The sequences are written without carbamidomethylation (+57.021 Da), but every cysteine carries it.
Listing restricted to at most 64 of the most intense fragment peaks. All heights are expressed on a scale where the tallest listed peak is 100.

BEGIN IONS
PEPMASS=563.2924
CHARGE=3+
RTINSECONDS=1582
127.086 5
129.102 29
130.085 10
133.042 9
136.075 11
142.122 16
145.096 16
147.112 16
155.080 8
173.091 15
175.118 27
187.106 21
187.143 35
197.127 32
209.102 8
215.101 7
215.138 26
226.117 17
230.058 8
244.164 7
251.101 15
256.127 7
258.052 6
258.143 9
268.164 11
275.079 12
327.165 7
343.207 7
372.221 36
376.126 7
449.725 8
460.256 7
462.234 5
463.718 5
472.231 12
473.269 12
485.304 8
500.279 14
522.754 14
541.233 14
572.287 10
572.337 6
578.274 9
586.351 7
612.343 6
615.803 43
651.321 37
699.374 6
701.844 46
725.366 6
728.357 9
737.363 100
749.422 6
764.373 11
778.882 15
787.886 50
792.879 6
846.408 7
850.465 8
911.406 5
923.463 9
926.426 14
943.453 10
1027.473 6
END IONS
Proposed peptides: {"ITATASVTPEQERER": 0.99}
Calculated monoisotopic mass: 1686.8537 Da
Intensity explained: 60%
Cleavages seen: 11 of 14
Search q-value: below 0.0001
Protein: non-specific serine/threonine protein kinase (SLK, A0A671WEK7)
Measured neutral mass: 1686.855 Da
Stretches of unproven order: E10-E12, R13-E14
Peak labels:
| m/z | ion |
|---|---|
| 145.096 | int(TA-CO) |
| 155.080 | int(TA-H2O) |
| 173.091 | int(TA) |
| 175.118 | y1 |
| 187.106 | int(SV) |
| 187.143 | a2 |
| 197.127 | b2-H2O |
| 215.138 | b2 |
| 258.143 | int(ASV) |
| 268.164 | b3-H2O |
| 460.256 | y3 |
| 463.718 | y7-NH3^2 |
| 472.231 | y7^2 |
| 522.754 | y8^2 |
| 572.287 | y9^2 |
| 615.803 | y10^2 |
| 651.321 | y11^2 |
| 701.844 | y12^2 |
| 728.357 | y13-H2O^2 |
| 737.363 | y13^2 |
| 778.882 | y14-H2O^2 |
| 787.886 | y14^2 |
| 846.408 | y6 |
| 926.426 | y7-NH3 |
| 943.453 | y7 |
| 1027.473 | y8-NH3 |

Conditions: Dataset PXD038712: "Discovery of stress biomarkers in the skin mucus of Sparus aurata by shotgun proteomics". The biological material was derived from Sparus aurata. Conditions of this sample: material: skin mucus; treatment: hypoxia. Proteolysis: trypsin. MS instrument: Q Exactive.